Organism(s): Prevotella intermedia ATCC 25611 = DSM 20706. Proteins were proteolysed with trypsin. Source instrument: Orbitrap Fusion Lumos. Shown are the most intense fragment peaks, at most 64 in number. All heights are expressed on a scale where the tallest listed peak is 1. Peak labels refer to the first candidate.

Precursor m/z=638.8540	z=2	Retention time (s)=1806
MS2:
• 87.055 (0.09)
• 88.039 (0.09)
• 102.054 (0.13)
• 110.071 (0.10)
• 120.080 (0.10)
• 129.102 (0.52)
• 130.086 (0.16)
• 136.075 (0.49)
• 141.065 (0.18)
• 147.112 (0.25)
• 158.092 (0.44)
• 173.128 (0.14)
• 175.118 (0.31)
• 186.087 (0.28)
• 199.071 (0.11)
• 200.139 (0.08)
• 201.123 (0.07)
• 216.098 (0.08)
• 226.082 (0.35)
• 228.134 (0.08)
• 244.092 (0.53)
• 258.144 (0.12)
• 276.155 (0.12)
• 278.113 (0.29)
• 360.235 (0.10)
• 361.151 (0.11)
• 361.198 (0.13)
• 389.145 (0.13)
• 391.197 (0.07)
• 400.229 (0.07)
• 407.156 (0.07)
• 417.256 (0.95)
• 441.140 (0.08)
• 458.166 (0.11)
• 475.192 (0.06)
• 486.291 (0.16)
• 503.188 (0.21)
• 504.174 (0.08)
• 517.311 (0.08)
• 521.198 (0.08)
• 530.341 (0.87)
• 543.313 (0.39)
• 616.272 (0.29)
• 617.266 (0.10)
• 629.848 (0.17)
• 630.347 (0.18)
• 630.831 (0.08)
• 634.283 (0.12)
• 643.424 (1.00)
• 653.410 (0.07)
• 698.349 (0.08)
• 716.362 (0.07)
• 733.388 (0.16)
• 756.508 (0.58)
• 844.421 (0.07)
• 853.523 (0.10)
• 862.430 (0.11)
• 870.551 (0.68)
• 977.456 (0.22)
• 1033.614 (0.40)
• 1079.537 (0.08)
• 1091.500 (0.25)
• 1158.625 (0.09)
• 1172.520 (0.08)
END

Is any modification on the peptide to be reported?
Negative.

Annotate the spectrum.
| m/z | ion |
|---|---|
| 175.12 | y(1) |
| 360.24 | y(3) |
| 417.26 | y(4) |
| 530.34 | y(5) |
| 643.42 | y(6) |
| 756.51 | y(7) |
| 870.55 | y(8) |
| 1033.61 | y(9) |
| 517.31 | y(9)²⁺ |
| 244.09 | b(2) |
| 407.16 | b(3) |
| 521.20 | b(4) |
| 634.28 | b(5) |
| 158.09 | y(1)-NH3 |
| 400.23 | y(4)-NH3 |
| 853.52 | y(8)-NH3 |
| 226.08 | b(2)-H2O |
| 389.15 | b(3)-H2O |
| 503.19 | b(4)-H2O |
| 504.17 | b(4)-NH3 |
| 616.27 | b(5)-H2O |
| 102.05 | a(1) |
| 216.10 | a(2) |
| 629.85 | p-H2O²⁺ |
| 200.14 | internal NL-CO |
| 228.13 | internal NL |
| 278.11 | internal NY |
| 391.20 | internal YNL |
| 87.06 | imm N |
| 136.08 | imm Y |
| 630.35 | p-H2O²⁺ 13C |

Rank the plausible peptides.
* ENYNLLIGGKR, probability 99%

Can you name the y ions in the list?
y1, y3, y4, y5, y6, y7, y8 and y9.

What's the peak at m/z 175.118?
For m/z 175.118, the assignment is y(1): the last residue (R), charge 1+.

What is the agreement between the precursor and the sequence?
Computed m/z 638.8540, giving -0.1 ppm error.